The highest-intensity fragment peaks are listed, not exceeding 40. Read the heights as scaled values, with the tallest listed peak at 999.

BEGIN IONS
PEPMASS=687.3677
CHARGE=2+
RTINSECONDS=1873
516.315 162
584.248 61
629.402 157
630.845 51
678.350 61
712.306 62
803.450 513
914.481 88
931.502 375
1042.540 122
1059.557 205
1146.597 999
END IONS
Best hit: NLSQQC(+71.04)LNALAK 90%
Chemical formula: C57H100N18O19S; Precursor mass error: +5.5 ppm; Matched intensity: 94%; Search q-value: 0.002; Measured neutral mass: 1372.721 Da; Stretches of unproven order: N1-L2, N8-K12
Assigned peaks: y5 (516.315), y6 (629.402), prec-H2O 2+ (678.350), y7 (803.450), y8-NH3 (914.481), y8 (931.502), y9-NH3 (1042.540), y9 (1059.557), y10 (1146.597)

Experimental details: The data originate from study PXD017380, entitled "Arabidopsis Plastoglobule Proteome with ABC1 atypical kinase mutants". Species of origin: Arabidopsis thaliana. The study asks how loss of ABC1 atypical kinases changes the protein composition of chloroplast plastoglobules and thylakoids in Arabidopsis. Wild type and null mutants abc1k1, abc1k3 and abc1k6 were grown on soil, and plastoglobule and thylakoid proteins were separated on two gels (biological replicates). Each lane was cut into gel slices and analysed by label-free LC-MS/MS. The sample: strain: Col-0; time: 2.5 weeks growth; medium: soil, 16 hour photoperiod. Digested with trypsin. Mass spectrometer used: Q Exactive.